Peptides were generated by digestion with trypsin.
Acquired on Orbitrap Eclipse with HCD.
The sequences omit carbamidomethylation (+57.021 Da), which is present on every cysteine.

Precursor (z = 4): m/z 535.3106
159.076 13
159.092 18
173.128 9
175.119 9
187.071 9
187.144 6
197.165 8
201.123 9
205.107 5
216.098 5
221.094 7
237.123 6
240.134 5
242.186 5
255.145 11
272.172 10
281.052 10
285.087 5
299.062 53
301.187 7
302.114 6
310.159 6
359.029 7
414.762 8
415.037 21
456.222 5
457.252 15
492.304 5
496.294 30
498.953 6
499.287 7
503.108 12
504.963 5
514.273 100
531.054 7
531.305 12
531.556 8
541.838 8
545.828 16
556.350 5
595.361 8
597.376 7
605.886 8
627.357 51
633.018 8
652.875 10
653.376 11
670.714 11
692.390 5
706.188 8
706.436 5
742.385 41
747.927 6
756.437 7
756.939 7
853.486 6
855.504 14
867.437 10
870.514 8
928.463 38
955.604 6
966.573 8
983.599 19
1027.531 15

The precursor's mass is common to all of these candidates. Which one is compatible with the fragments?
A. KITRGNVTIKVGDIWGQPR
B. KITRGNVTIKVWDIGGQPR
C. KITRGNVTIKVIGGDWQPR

Answer: B

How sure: 0.99
Peak assignments: y(1) (175.12); y(2) (272.17); y(4) (457.25); y(5) (514.27); y(6) (627.36); y(7) (742.39); y(8) (928.46); y(9) (1027.53); y(17)+++ (633.02); y(18)+++ (670.71); b(2) (242.19); b(8) (870.51); b(9) (983.60); b(9)++ (492.30); b(11)++ (605.89); b(13)++ (756.44); y(2)-NH3 (255.15); y(8)-NH3++ (456.22); b(6)-NH3 (653.38); b(8)-NH3 (853.49); b(9)-NH3 (966.57); b(11)-NH3++ (597.38); b(13)-NH3++ (747.93); a(9) (955.60); precursor-NH3++++ (531.05); internal VT-CO (173.13); internal VT (201.12); internal WD (302.11); imm. W (159.09); precursor-NH3++++ iso1 (531.31); precursor-NH3++++ iso2 (531.56); b(13)++ iso1 (756.94)